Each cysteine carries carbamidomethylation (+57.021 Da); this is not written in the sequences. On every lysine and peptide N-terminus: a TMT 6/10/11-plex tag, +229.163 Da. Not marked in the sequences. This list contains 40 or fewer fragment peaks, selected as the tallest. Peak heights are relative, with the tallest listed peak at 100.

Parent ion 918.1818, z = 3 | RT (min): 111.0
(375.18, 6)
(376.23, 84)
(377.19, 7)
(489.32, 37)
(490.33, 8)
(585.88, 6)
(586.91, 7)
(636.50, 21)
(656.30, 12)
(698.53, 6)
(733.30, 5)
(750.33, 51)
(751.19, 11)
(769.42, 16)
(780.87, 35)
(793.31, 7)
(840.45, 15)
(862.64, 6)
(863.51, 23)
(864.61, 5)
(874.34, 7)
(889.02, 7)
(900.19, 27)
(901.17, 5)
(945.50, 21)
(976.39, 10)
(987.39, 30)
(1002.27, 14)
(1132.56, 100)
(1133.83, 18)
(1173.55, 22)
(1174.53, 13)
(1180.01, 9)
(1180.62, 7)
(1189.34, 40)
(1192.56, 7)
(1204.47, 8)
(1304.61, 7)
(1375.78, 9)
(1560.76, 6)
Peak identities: 376.23 y(1)+ | 377.19 y(1)+ 13C | 489.32 y(2)+ | 490.33 y(2)+ 13C | 636.50 y(3)+ | 656.30 b(5)+ | 733.30 y(4)-NH3+ | 750.33 y(4)+ | 751.19 y(4)+ 13C | 769.42 b(6)+ | 780.87 b(13)++ | 840.45 b(7)+ | 863.51 y(5)+ | 864.61 y(5)+ 13C | 874.34 y(13)-H2O++ | 889.02 b(15)++ | 945.50 b(16)++ | 976.39 y(6)+ | 987.39 b(8)+ | 1002.27 b(17)++ | 1132.56 b(19)++ | 1173.55 b(9)+ | 1174.53 b(9)+ 13C | 1180.01 b(20)-H2O++ | 1189.34 b(20)++ | 1192.56 y(8)+ | 1304.61 b(10)+ | 1375.78 b(11)+ | 1560.76 b(13)+
Candidate peptides:
- NIAGALAFWMANASELLNFIK, probability 0.99
Mods: only the fixed ones; Chemical formula: C123[13C]8H204N28[15N]2O32S; Calculated mass: 2751.5188 Da; Mass error: +1.7 ppm; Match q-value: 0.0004; Protein match: Afadin (AFDN, P55196); Taxon: Homo sapiens; Residues whose order the peaks leave open: N1-A5, N12-A13, S14-E15

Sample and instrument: The sample comes from Homo sapiens. The study maps proteins near the angiotensin II type 1 receptor (AT1R) after stimulation with six ligands of different bias (full agonist, partial agonist, G protein-biased and beta-arrestin-biased agonists) at 90 s, 10 min and 60 min, using APEX peroxidase proximity labeling in receptor-overexpressing cells. Biotinylated proteins were enriched and quantified by multiplexed TMT proteomics, with four independent experiments per time point. Sample details: material: cells (streptavidin-enriched proximity-labeled proteins); genotype: doxycycline-inducible AT1R-APEX overexpression; extract: biotin-streptavidin enrichment; method: TMT multiplexed labeling, Orbitrap. Protein cleavage by trypsin. The peptide ions were fragmented by CID. Fragment tolerance: 0.5 m/z.